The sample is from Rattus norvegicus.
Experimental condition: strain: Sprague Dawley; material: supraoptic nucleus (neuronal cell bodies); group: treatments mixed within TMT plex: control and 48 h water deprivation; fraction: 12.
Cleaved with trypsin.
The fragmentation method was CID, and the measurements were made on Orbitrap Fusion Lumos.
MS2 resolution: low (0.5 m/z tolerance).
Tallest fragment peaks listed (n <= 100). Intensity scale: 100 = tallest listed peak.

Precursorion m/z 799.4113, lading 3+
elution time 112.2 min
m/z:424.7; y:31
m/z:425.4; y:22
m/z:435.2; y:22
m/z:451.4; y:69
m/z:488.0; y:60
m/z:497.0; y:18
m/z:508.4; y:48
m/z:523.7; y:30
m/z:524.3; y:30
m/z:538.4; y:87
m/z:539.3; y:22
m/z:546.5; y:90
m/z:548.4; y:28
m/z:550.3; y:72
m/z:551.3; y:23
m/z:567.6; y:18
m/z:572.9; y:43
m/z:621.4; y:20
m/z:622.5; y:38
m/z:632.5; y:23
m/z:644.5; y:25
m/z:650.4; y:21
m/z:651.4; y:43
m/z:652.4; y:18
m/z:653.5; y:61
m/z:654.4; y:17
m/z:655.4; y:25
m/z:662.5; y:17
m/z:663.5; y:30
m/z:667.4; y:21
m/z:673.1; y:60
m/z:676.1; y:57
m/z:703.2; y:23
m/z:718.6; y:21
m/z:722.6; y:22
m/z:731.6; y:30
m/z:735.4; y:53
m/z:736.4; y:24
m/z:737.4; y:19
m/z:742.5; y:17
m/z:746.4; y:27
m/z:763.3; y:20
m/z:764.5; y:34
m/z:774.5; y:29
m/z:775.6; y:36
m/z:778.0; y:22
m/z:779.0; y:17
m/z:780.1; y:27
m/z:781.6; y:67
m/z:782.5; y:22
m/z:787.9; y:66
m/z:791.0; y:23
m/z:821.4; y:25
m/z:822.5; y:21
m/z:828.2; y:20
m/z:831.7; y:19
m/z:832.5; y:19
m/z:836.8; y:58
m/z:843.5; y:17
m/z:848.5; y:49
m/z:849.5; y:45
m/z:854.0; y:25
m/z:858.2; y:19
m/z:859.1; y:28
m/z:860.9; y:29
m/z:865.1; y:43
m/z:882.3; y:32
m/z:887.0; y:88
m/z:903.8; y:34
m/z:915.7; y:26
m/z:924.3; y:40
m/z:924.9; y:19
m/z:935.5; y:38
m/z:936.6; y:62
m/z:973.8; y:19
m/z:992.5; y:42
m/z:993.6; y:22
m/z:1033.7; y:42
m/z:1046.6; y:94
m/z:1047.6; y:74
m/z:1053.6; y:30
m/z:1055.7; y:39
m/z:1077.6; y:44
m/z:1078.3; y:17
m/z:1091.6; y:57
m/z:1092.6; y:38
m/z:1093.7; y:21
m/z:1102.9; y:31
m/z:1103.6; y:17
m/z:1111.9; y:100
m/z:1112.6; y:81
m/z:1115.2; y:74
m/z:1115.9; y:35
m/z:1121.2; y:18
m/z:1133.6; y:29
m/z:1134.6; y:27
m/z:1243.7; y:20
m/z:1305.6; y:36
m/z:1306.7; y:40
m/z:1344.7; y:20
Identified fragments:
| m/z | ion |
|---|---|
| 435.2 | y3 |
| 663.5 | y5 |
| 821.4 | y7 |
| 1046.6 | y9 |
| 1133.6 | y10 |
| 567.6 | y10++ |
| 1305.6 | y12 |
| 653.5 | y12++ |
| 703.2 | y13++ |
| 731.6 | y14++ |
| 621.4 | b3 |
| 735.4 | b4 |
| 848.5 | b5 |
| 935.5 | b6 |
| 992.5 | b7 |
| 1091.6 | b8 |
| 632.5 | b10++ |
| 676.1 | b11++ |
| 1111.9 | b19++ |
| 550.3 | y4 or b2 |
| 924.3 | y18++ or b16++ |
| 736.4 | b4 M+1 |
| 993.6 | b7 M+1 |
| 1047.6 | y9 M+1 |
| 1092.6 | b8 M+1 |
Putative peptide: [+304.2071]-NMANLSGVN[+0.9840]GSPQSALDFIR, fair, 75%; alternatively [+304.2071]-N[+0.9840]MANLSGVNGSPQSALDFIR, speculative, 5%
The doubt is over which residue is modified.
Observed mass: 2395.212 Da